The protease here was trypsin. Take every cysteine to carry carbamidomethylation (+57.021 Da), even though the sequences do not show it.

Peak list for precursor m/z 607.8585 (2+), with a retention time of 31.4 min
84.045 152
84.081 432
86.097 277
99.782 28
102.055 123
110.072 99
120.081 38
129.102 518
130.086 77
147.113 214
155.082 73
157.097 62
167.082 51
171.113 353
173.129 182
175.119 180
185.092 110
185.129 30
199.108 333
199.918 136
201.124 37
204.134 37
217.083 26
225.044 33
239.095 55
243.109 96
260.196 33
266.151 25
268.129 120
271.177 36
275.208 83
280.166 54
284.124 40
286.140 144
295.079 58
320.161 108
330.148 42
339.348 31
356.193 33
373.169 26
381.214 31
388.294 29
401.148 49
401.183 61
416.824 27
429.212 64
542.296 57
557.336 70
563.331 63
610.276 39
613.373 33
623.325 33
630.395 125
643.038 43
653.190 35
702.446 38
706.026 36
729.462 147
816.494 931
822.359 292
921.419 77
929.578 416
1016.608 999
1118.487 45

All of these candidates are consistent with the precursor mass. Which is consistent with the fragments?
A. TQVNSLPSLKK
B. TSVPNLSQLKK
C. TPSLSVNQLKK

Final answer: C, TPSLSVNQLKK.

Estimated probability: 99%
Peaks accounted for: [(84.05, "immonium Q-NH3"), (84.08, "immonium K-NH3"), (86.10, "immonium L/I"), (129.10, "y(1)-H2O"), (130.09, "y(1)-NH3"), (147.11, "y(1)"), (157.10, "internal PS-CO"), (167.08, "internal PS-H2O"), (171.11, "a(2)"), (173.13, "internal SL-CO"), (185.09, "internal PS"), (199.11, "b(2)"), (201.12, "internal SL"), (243.11, "internal NQ"), (268.13, "b(3)-H2O"), (275.21, "y(2)"), (286.14, "b(3)"), (356.19, "internal NQL"), (381.21, "b(4)-H2O"), (388.29, "y(3)"), (429.21, "internal SVNQ"), (557.34, "y(10) 2+"), (613.37, "y(5)-NH3"), (630.40, "y(5)"), (729.46, "y(6)"), (816.49, "y(7)"), (929.58, "y(8)"), (1016.61, "y(9)")]